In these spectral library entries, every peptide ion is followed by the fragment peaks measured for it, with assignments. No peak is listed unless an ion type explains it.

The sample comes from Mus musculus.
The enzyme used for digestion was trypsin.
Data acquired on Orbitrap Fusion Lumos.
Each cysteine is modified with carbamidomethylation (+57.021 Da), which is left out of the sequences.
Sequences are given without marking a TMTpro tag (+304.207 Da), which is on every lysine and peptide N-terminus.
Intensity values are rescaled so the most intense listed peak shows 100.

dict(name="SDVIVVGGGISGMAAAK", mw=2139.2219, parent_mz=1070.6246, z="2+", x=[305.215,392.249,451.323,507.275,522.358,578.350,593.398,606.343,664.432,691.435,719.430,790.503,795.488,818.500,852.501,917.557,939.535,974.580,1031.625,1109.624,1166.673,1223.678,1224.681,1322.753], ab=[21,14,41,92,33,14,27,100,25,13,95,5,4,65,10,25,21,6,6,5,5,14,19,7], annotation=["tag ion","b1","y1","b2","y2","a3","y3","b3","y4","a4","b4","a5","y5","b5","y6","b6","y7","b7","b8","y9","y10","y11","y11 isotope","y12"])
Probability correct: 99%